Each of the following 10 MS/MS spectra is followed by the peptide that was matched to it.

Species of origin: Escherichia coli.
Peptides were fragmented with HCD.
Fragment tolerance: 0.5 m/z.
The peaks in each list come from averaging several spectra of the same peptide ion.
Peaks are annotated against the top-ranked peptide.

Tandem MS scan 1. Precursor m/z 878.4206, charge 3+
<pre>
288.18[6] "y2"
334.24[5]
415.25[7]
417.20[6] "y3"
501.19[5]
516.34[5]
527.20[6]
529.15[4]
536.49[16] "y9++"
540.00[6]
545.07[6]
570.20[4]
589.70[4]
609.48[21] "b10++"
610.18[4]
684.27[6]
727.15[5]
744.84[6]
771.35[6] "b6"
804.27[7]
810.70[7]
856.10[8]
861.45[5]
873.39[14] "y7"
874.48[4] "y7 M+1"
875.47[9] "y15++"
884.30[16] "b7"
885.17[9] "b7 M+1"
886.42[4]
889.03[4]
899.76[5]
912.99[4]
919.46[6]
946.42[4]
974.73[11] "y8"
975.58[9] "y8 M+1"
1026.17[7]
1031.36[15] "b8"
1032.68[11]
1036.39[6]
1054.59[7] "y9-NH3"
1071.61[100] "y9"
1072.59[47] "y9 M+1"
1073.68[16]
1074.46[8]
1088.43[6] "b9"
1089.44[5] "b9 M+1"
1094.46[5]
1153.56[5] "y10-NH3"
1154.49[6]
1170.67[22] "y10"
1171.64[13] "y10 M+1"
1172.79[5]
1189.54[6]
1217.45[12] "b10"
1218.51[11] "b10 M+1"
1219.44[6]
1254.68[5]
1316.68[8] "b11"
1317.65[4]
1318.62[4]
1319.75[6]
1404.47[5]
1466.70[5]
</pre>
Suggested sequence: LHN[Deamidated]M[Oxidation]EELFGEVM[Oxidation]VPTEEVVEIR
Reliability: 0.99
PTMs: deamidation on N3, oxidation on M4 and oxidation on M12; Intensity explained: 62%

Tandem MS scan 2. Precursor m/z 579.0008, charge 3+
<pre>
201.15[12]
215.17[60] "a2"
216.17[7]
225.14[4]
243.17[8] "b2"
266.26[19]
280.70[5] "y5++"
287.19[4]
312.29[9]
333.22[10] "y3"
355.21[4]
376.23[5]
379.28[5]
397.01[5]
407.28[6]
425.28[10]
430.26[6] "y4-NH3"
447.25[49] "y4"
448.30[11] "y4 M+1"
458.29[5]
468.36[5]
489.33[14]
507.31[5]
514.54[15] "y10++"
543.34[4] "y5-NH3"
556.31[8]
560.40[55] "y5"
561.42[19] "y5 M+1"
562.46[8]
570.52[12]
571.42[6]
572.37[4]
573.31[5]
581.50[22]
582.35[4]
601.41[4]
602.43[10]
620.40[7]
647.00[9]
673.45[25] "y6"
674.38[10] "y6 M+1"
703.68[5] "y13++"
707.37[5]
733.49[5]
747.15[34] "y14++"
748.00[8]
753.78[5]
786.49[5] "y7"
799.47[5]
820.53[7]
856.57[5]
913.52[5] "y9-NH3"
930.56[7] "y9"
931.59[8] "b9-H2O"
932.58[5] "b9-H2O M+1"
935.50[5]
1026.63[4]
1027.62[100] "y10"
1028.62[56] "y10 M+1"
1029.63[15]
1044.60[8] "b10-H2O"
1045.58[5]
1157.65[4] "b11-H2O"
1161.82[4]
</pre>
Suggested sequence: EISL[Label:13C(6)]MKPGSLLINASR
Reliability: 0.99
PTMs: a heavy SILAC label on L4; Intensity explained: 64%; From protein: D-3-phosphoglycerate dehydrogenase (serA, P0A9T0)

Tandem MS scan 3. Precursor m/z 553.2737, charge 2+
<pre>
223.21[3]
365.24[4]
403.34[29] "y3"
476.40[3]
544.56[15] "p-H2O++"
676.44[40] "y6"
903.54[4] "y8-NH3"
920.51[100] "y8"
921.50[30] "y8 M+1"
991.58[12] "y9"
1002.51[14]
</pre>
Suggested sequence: NADEMAAHL[Label:13C(6)]K
Reliability: 0.90
PTMs: a heavy SILAC label on L9; Intensity explained: 91%; From protein: Aldehyde reductase YahK (yahK, P75691)

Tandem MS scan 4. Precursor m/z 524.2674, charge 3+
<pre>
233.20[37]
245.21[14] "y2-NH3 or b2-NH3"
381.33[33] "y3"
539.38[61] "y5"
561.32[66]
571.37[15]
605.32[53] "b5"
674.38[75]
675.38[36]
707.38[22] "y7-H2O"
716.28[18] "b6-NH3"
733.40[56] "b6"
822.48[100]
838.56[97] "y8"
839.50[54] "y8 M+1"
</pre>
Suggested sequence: M[Oxidation]NVPFQLADSAL[Label:13C(6)]DK
Reliability: 0.90
PTMs: oxidation on M1 and a heavy SILAC label on L12; Intensity explained: 55%; From protein: Phosphoserine aminotransferase (serC, P23721)

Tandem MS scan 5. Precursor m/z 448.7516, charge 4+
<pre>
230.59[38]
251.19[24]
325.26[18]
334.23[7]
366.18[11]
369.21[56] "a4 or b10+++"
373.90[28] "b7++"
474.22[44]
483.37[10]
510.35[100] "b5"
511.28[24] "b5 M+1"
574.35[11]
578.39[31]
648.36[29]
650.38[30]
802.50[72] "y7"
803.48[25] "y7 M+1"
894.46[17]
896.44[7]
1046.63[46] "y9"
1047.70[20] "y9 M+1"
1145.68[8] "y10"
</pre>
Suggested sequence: PADIIHVPFNDL[Label:13C(6)]HAVK
Reliability: 0.90
PTMs: a heavy SILAC label on L12; Intensity explained: 58%; From protein: Acetylornithine/succinyldiaminopimelate aminotransferase (argD, P18335)

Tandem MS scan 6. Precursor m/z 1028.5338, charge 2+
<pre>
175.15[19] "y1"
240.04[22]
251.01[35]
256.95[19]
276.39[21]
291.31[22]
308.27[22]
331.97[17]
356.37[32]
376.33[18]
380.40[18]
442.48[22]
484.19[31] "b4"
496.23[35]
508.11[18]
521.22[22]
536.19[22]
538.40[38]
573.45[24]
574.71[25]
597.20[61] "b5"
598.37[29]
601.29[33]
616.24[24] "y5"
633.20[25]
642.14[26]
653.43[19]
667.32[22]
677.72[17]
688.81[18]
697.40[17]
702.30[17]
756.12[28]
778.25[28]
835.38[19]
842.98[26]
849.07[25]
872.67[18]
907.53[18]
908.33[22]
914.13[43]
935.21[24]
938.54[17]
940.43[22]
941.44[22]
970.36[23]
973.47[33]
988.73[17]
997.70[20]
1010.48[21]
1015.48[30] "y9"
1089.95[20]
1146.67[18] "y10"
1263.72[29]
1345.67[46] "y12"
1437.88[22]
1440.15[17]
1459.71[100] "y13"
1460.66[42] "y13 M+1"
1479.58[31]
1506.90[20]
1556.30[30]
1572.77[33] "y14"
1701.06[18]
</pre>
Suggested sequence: NLQQLNAQMAQEAINLTR
Reliability: 0.99
PTMs: none; Intensity explained: 24%; From protein: DNA recombination protein RmuC (rmuC, P0AG71)

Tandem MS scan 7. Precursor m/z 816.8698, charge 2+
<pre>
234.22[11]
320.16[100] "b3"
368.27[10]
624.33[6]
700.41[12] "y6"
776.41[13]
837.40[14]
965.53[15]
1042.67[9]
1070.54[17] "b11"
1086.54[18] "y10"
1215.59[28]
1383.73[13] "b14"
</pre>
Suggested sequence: FGDVGADTLGHIAEAC[Carbamidomethyl]
Reliability: 0.90
PTMs: carbamidomethylation on C16; Intensity explained: 60%; From protein: Phosphopentomutase (deoB, P0A6K6)

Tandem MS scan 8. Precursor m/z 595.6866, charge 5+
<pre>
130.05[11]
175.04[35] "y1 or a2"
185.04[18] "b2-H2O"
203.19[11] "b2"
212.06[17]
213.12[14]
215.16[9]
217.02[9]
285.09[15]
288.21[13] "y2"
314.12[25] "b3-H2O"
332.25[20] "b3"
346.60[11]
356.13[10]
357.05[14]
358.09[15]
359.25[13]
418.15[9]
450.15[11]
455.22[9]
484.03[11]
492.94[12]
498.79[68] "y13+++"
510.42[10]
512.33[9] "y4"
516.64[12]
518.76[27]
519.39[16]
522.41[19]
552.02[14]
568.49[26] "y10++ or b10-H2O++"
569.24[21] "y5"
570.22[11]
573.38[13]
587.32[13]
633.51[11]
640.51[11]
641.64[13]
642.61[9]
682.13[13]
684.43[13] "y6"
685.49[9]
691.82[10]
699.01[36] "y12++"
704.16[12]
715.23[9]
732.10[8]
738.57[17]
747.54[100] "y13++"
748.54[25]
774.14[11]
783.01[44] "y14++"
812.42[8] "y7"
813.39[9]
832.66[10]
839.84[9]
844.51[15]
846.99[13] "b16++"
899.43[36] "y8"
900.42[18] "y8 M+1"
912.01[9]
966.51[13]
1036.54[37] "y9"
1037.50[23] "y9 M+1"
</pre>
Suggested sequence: DSEIDAHKQESGIAPNFVHSQDGSHLR
Reliability: 0.99
PTMs: none; Intensity explained: 51%

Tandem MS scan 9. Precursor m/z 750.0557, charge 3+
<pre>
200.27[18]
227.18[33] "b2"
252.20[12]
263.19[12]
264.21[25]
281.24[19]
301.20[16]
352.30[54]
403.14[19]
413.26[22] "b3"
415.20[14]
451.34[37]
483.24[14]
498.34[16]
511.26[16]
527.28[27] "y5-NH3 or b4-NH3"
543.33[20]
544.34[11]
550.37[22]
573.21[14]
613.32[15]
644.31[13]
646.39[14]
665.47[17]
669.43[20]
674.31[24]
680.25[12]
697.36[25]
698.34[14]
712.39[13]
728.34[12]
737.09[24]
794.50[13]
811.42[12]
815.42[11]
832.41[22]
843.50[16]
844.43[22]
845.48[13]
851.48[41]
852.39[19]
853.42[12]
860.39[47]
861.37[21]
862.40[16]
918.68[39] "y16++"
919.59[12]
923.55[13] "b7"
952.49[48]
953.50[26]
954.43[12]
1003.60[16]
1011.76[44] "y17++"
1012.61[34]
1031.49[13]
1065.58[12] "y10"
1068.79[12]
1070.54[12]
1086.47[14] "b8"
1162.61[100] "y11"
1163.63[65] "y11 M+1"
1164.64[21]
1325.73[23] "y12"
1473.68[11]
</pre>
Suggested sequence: LLWMQNHYPL[Label:13C(6)]TGEDVVAQK
Reliability: 0.90
PTMs: a heavy SILAC label on L10; Intensity explained: 28%; From protein: Enterobactin synthase component F (entF, P11454)

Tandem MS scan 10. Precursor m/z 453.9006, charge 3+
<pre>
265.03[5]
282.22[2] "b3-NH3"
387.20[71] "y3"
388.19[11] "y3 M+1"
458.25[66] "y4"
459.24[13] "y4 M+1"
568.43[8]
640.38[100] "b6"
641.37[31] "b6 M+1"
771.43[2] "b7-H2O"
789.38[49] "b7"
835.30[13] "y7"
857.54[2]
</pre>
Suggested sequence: RAALIDC[Methylthio]LAPDR
Reliability: 0.90
PTMs: methylthio (MMTS) blocking on C7; Intensity explained: 96%; From protein: Outer membrane protein A (ompA, P0A910)